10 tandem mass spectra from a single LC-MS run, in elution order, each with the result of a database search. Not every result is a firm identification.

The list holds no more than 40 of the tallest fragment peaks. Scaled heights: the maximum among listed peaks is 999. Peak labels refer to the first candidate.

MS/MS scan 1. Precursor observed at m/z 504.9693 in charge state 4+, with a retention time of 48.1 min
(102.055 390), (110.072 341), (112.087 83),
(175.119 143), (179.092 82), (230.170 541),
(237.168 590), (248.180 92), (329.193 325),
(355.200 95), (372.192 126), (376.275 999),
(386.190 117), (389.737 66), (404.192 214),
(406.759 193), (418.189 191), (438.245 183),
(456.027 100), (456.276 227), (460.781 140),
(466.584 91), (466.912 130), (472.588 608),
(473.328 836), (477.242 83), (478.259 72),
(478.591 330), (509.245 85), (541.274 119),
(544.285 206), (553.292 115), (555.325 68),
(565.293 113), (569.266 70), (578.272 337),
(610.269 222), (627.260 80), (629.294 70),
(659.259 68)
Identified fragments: 102.055 (imm(E)); 110.072 (imm(H)); 230.170 (tag ion); 237.168 (y(2)++); 376.275 (y(1)+); 418.189 (b(5)-H3PO4++); 473.328 (y(2)+); 565.293 (b(3)-CH4SO+); 629.294 (b(3)+); 659.259 (b(9)-H3PO4++)
Peptide: [TMT6plex]-M[Oxidation]HDS[Phospho]HLS[Phospho]SDEPK[TMT6plex]
How sure: 50%
Alternative assignments: [TMT6plex]-M[Oxidation]HDS[Phospho]HLSS[Phospho]DEPK[TMT6plex] (confidence 40%)
Same sequence; the site is what is uncertain.
Neutral mass: 2015.848 Da

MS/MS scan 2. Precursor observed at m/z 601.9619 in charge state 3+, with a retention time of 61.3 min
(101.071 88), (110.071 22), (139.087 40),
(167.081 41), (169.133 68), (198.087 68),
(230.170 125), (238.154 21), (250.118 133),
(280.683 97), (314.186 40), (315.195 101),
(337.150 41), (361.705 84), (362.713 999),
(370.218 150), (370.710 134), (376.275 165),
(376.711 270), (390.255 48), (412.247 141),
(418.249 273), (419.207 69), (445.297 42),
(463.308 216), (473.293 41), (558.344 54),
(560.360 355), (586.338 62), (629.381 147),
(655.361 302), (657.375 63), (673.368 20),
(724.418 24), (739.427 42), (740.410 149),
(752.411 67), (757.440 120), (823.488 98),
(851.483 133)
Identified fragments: 101.071 (imm(Q)); 230.170 (tag ion); 280.683 (y(3)++); 315.195 (y(4)-H3PO4++); 376.275 (y(1)+); 390.255 (a(2)+); 418.249 (b(2)+); 419.207 (y(5)-H2O++); 445.297 (y(2)-H2O+); 463.308 (y(2)+); 558.344 (a(4)+); 560.360 (y(3)+); 586.338 (b(4)+); 629.381 (y(4)-H3PO4+); 655.361 (b(5)-H3PO4+); 752.411 (b(6)-H3PO4+); 757.440 (y(5)-H3PO4+); 851.483 (b(7)-H3PO4+)
Peptide: [TMT6plex]-STPAS[Phospho]PVQS[Phospho]PSK[TMT6plex]
How sure: 99%
Chemical formula: C66[13C]8H126N16[15N]2O29P2 | Calculated mass: 1802.8622 Da | Explained intensity: 48% | Bond coverage: 5 of 11 | Neutral mass: 1802.864 Da | Order not shown by the fragments: S1-T2, P3-A4, S5-S9

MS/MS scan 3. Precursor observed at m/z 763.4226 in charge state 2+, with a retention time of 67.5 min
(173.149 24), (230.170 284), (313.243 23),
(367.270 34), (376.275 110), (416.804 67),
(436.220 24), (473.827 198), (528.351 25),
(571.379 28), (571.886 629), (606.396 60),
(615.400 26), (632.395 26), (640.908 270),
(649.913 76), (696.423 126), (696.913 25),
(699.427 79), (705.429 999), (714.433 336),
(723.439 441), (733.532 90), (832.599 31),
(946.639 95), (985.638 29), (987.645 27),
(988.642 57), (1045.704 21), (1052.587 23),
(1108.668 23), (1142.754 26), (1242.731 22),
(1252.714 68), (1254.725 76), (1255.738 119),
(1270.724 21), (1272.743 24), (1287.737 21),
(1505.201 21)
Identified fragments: 230.170 (tag ion); 376.275 (y(1)+); 473.827 (y(4)++); 571.379 (int NVK[TMT6plex]); 571.886 (y(6)++); 606.396 (y(7)-H3PO4++); 649.913 (y(8)-H3PO4++); 714.433 (precursor-H3PO4++); 733.532 (y(2)+); 832.599 (y(3)+); 946.639 (y(4)+); 1045.704 (y(5)+); 1052.587 (b(8)-H3PO4+); 1142.754 (y(6)+)
Peptide: [Acetyl]-SSS[Phospho]PVNVK[TMT6plex]K[TMT6plex]
How sure: 90%
Alternative assignments: [Acetyl]-SS[Phospho]SPVNVK[TMT6plex]K[TMT6plex] (confidence 10%)
Same sequence; the site is what is uncertain.
Chemical formula: C58[13C]8H115N14[15N]2O22P | Calculated mass: 1524.8319 Da | Explained intensity: 43% | Bond coverage: 6 of 8 | Neutral mass: 1524.831 Da | Order not shown by the fragments: S1-S3

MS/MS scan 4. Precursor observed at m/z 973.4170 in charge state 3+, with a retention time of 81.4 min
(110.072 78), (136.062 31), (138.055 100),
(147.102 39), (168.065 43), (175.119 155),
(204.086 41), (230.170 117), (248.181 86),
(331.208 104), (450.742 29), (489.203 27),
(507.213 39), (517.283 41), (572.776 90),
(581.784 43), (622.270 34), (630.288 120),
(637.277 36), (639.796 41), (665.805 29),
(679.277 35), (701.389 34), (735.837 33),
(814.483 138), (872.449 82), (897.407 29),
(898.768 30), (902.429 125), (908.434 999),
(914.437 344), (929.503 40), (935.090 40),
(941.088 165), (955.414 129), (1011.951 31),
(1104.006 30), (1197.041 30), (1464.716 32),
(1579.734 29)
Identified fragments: 110.072 (imm(H)); 175.119 (y(1)+); 230.170 (tag ion); 331.208 (y(3)+); 450.742 (b(7)-H3PO4++); 517.283 (b(3)+); 572.776 (b(9)-H3PO4++); 630.288 (b(10)-H3PO4++); 665.805 (b(11)-H3PO4++); 679.277 (b(10)++); 701.389 (y(6)+); 814.483 (y(7)+); 929.503 (y(8)+)
Peptide: [TMT6plex]-TGESARS[Phospho]EDDAAS[Phospho]GEHDIQIEGVR
How sure: 45%
Alternative assignments: [TMT6plex]-TGES[Phospho]ARSEDDAAS[Phospho]GEHDIQIEGVR (confidence 40%)
Same sequence; the site is what is uncertain.
Neutral mass: 2917.229 Da

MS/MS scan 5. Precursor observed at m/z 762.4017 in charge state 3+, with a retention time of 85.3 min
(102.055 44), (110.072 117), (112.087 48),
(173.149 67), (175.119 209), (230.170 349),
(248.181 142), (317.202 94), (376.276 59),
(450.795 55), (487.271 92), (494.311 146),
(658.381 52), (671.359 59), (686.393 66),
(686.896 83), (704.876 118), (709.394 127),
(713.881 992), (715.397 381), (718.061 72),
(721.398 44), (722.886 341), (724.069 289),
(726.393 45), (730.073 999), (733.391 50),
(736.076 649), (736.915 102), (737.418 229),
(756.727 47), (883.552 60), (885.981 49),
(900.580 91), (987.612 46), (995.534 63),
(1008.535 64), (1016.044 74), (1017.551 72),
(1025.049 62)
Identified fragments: 102.055 (imm(E)); 112.087 (imm(R-NH3)); 175.119 (y(1)+); 230.170 (tag ion); 317.202 (b(1)+); 450.795 (y(6)++); 487.271 (b(3)-H3PO4+); 494.311 (y(7)++); 686.393 (y(11)++); 686.896 (y(11)++ iso1); 736.915 (y(12)++); 756.727 (precursor-NH3+++); 883.552 (y(6)-NH3+); 900.580 (y(6)+); 987.612 (y(7)+)
Peptide: [TMT6plex]-STS[Phospho]IDTGPTESPASLK[TMT6plex]R
How sure: 30%
Alternative assignments: [TMT6plex]-ST[Phospho]SIDTGPTESPASLK[TMT6plex]R (confidence 30%); [TMT6plex]-STSIDT[Phospho]GPTESPASLK[TMT6plex]R (confidence 25%)
Same sequence; the site is what is uncertain.
Neutral mass: 2284.183 Da

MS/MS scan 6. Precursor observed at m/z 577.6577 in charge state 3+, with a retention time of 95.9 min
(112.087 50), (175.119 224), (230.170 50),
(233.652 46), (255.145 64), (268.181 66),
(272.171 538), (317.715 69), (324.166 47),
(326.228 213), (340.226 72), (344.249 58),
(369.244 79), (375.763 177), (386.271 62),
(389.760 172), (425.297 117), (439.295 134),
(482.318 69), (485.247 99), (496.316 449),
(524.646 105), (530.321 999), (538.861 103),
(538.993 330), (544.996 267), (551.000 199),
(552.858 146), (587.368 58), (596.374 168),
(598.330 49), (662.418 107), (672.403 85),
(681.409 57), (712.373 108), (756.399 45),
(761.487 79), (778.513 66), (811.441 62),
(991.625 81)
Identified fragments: 112.087 (imm(R-NH3)); 175.119 (y(1)+); 230.170 (tag ion); 233.652 (b(2)-NH3++); 255.145 (y(2)-NH3+); 272.171 (y(2)+); 340.226 (b(4)++); 386.271 (b(1)+); 389.760 (b(5)++); 439.295 (b(6)++); 496.316 (b(7)++); 544.996 (precursor-H3PO4+++); 552.858 (b(8)++); 587.368 (b(9)-H2O++); 596.374 (b(9)++); 662.418 (b(4)-NH3+); 681.409 (b(11)-H3PO4++); 756.399 (y(7)-H3PO4+); 761.487 (b(5)-NH3+); 778.513 (b(5)+); 991.625 (b(7)+)
Peptide: [TMT6plex]-RPPVVVNLSTS[Phospho]PR
How sure: 90%
Alternative assignments: [TMT6plex]-RPPVVVNLS[Phospho]TSPR (confidence 5%)
Same sequence; the site is what is uncertain.
Chemical formula: C70[13C]4H129N21[15N]O23P | Calculated mass: 1729.9443 Da | Explained intensity: 49% | Bond coverage: 9 of 12 | Neutral mass: 1729.951 Da | Order not shown by the fragments: P2-V4, T10-S11

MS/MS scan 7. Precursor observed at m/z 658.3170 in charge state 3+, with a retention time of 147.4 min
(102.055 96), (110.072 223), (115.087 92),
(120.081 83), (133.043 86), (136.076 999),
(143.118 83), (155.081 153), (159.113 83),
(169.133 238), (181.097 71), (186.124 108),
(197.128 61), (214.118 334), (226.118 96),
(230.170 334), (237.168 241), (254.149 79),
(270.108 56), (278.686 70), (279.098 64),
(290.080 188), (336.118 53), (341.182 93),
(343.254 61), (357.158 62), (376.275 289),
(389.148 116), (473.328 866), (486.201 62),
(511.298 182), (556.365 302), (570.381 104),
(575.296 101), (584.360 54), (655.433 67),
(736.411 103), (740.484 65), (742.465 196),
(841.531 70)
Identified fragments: 102.055 (imm(E)); 110.072 (imm(H)); 133.043 (imm(C(cam))); 230.170 (tag ion); 237.168 (y(2)++); 343.254 (b(1)+); 376.275 (y(1)+); 473.328 (y(2)+); 655.433 (b(4)+)
Peptide: [TMT6plex]-LLAQHAT[Phospho]S[Phospho]EC[Carbamidomethyl]PK[TMT6plex]
How sure: 90%
Chemical formula: C73[13C]8H137N19[15N]2O29P2S | Calculated mass: 1971.9296 Da | Explained intensity: 34% | Bond coverage: 4 of 11 | Neutral mass: 1971.929 Da | Order not shown by the fragments: L2-Q4, H5-C10

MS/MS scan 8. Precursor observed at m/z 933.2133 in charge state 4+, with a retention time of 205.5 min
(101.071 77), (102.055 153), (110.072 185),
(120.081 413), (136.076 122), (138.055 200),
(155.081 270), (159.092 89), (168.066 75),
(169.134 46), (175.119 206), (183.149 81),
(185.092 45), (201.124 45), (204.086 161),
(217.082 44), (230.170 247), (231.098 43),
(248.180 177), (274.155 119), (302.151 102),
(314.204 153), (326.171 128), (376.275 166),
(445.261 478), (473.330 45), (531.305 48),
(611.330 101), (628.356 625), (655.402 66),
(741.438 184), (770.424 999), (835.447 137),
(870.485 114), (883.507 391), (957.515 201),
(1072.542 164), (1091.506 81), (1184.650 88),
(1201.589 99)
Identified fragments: 101.071 (imm(Q)); 102.055 (imm(E)); 110.072 (imm(H)); 120.081 (imm(F)); 155.081 (int PG); 159.092 (imm(W)); 175.119 (y(1)+); 217.082 (int SE); 230.170 (tag ion); 231.098 (int TE); 302.151 (int PGF); 326.171 (int PID); 445.261 (b(2)+); 531.305 (y(4)+); 611.330 (y(5)-NH3+); 628.356 (y(5)+); 655.402 (b(4)+); 741.438 (y(6)+); 770.424 (b(5)+); 870.485 (y(7)+); 883.507 (b(6)+); 957.515 (y(8)+); 1072.542 (y(9)+); 1184.650 (b(9)+); 1201.589 (y(10)+)
Peptide: [TMT6plex]-SQPIDIPGFPVC[Carbamidomethyl]HLNS[Phospho]PGTTTEDSELPGWLR
How sure: 65%
Alternative assignments: [TMT6plex]-SQPIDIPGFPVC[Carbamidomethyl]HLNSPGT[Phospho]TTEDSELPGWLR (confidence 10%); [TMT6plex]-SQPIDIPGFPVC[Carbamidomethyl]HLNSPGTTT[Phospho]EDSELPGWLR (confidence 10%); [TMT6plex]-SQPIDIPGFPVC[Carbamidomethyl]HLNSPGTT[Phospho]TEDSELPGWLR (confidence 10%)
Same sequence; the site is what is uncertain.
Neutral mass: 3728.824 Da

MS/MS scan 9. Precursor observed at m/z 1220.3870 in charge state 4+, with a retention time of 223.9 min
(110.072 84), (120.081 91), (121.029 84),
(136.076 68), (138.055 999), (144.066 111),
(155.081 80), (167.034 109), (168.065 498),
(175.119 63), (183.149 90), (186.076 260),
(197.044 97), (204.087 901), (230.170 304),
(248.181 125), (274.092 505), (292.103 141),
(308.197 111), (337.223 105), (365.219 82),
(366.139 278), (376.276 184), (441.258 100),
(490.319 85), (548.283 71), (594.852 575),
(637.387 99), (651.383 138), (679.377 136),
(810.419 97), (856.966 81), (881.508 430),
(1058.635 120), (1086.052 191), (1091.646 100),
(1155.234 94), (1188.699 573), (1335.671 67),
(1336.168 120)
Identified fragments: 120.081 (imm(F)); 230.170 (tag ion); 308.197 (int PPL); 365.219 (int IPGP); 376.276 (y(1)+); 441.258 (y(5)++); 490.319 (y(2)+); 594.852 (y(8)++); 637.387 (y(3)+); 856.966 (b(11)++); 881.508 (y(5)+); 1058.635 (b(5)+); 1086.052 (b(16)-H3PO4++); 1091.646 (y(7)+); 1188.699 (y(8)+); 1335.671 (b(21)-H3PO4++); 1336.168 (b(21)-H3PO4++ iso1)
Peptide: [TMT6plex]-SQQQK[TMT6plex]PEEEAVSSSQS[Phospho]PTATEIPGPLGSGLMPPLPFFNK[TMT6plex]
How sure: 40%
Alternative assignments: [TMT6plex]-SQQQK[TMT6plex]PEEEAVSSS[Phospho]QSPTATEIPGPLGSGLMPPLPFFNK[TMT6plex] (confidence 15%); [TMT6plex]-SQQQK[TMT6plex]PEEEAVSS[Phospho]SQSPTATEIPGPLGSGLMPPLPFFNK[TMT6plex] (confidence 15%); [TMT6plex]-SQQQK[TMT6plex]PEEEAVS[Phospho]SSQSPTATEIPGPLGSGLMPPLPFFNK[TMT6plex] (confidence 15%)
Same sequence; the site is what is uncertain.
Neutral mass: 4877.519 Da

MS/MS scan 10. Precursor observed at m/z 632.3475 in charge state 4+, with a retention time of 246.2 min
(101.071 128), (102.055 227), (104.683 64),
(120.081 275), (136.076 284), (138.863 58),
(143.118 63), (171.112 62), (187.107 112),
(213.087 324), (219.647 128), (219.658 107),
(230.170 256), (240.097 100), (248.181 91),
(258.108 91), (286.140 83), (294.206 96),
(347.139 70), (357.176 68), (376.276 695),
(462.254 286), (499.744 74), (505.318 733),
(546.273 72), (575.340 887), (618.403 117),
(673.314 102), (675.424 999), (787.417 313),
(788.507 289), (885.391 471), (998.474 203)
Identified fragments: 101.071 (imm(Q)); 102.055 (imm(E)); 136.076 (imm(Y)); 143.118 (int AV-CO); 171.112 (int AV); 213.087 (int PD); 230.170 (tag ion); 240.097 (int EQ-H2O); 258.108 (int EQ); 286.140 (int AVD); 357.176 (int VEQ); 376.276 (y(1)+); 462.254 (b(2)-H3PO4+); 505.318 (y(2)+); 575.340 (b(3)-H3PO4+); 618.403 (y(3)+); 673.314 (b(3)+); 675.424 (y(4)+); 787.417 (b(5)-H3PO4+); 788.507 (y(5)+); 885.391 (b(5)+); 998.474 (b(6)+)
Peptide: [TMT6plex]-YS[Phospho]IPDLAVDVEQVIGLEK[TMT6plex]
How sure: 99%
Chemical formula: C106[13C]8H187N22[15N]2O37P | Calculated mass: 2525.3436 Da | Explained intensity: 86% | Bond coverage: 8 of 17 | Neutral mass: 2525.361 Da | Order not shown by the fragments: Y1-I3, P4-D5, A7-V13

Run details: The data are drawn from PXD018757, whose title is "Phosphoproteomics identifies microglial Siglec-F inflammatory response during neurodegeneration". Sample: Mus musculus. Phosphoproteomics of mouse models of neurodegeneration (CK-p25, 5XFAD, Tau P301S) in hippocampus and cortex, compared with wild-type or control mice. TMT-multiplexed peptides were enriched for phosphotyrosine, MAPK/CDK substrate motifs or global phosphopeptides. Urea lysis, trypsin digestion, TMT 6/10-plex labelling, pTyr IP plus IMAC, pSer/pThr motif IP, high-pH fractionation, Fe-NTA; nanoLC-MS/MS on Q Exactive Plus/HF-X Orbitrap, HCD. Proteins were subjected to digestion with trypsin. Fragmentation = HCD.